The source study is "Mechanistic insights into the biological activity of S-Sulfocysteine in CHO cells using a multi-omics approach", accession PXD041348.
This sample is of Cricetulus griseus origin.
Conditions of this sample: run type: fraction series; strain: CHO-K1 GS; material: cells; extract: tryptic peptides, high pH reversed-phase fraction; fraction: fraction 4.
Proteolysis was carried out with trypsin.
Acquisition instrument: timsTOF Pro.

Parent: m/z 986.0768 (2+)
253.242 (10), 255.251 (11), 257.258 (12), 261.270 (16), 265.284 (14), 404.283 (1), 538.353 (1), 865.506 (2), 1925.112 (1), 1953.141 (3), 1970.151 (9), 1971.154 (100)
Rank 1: [TMTpro]-VFQVQTVQQASK[TMTpro] (90%)
Chemical formula: C76[13C]14H149N19[15N]4O25
Theoretical neutral mass: 1970.1446 Da
Matched intensity: 58%
Organism: Cricetulus griseus
Fragment matches: 538.353 -> y2; 865.506 -> y5; 404.283 -> b1; 1971.154 -> parent